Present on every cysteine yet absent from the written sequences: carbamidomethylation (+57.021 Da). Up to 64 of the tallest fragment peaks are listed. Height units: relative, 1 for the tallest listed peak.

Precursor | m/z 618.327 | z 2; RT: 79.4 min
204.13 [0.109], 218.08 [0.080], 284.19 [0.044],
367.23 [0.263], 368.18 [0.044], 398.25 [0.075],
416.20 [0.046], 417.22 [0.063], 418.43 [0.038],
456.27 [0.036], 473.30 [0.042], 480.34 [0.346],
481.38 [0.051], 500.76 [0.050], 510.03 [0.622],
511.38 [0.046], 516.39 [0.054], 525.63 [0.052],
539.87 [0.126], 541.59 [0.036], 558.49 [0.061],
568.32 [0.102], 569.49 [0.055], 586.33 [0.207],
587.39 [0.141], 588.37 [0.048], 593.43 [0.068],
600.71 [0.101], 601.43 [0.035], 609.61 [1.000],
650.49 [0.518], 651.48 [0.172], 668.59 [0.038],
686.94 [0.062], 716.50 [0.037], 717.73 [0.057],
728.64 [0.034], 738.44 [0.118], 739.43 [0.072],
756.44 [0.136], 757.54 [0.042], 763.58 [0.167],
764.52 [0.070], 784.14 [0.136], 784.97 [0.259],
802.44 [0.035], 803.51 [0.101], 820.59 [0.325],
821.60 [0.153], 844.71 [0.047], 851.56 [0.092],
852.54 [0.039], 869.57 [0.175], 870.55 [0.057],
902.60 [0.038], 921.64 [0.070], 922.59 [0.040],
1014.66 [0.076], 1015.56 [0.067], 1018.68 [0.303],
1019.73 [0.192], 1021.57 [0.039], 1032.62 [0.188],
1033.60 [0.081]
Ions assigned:
204.13	y2 +GK
367.23	y3 +Y
480.34	y4 +L
593.43	y5 +I
650.49	y6 +G
763.58	y7 +I
820.59	y8 +G
921.64	y9 +T
1018.68	y10 +P
510.03	y10^2+
218.08	b2 +CG
416.20	b4 +PT
473.30	b5 +G
586.33	b6 +I
756.44	b8 +GI
869.57	b9 +L
1032.62	b10 +Y
803.51	y8-17
398.25	b4-18
568.32	b6-18
738.44	b8-18
851.56	b9-18
1014.66	b10-18
609.61	parent-18^2+
368.18	y3 isotope
481.38	y4 isotope
651.48	y6 isotope
739.43	b8-18 isotope
757.54	b8 isotope
764.52	y7 isotope
821.60	y8 isotope
852.54	b9-18 isotope
870.55	b9 isotope
922.59	y9 isotope
1019.73	y10 isotope
1033.60	b10 isotope
Interpretation: CGPTGIGILYGK
ID confidence: 99%
Not ruled out: none in contention
Modifications: only the fixed ones | Elemental formula: C55H90N14O16S | Theoretical neutral mass: 1234.6380 Da | Explained intensity: 77% | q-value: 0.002 | Source protein: Cysteine desulfurase (HNR31_002444, A0A7V9Z800) | Taxon: Thermaerobacillus caldiproteolyticus | Neutral mass: 1234.639 Da | Order taken from the database: C1-G2, G11-K12

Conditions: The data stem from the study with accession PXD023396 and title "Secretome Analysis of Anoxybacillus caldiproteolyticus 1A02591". Source species: Thermaerobacillus caldiproteolyticus. Recorded for this sample: strain: 1A02591; material: culture supernatant (secretome); medium: casein medium (0.3% casein, 0.2% yeast extract, artificial seawater, pH 7.5); time: 12 h growth at 55°C; extract: TCA/acetone precipitated proteins, trypsin digest; genome: JAEILW000000000. The proteins were cleaved with trypsin. The fragmentation method was CID, and the measurements were made on LTQ Orbitrap Elite. Fragment masses are of low resolution, good to about 0.5 m/z.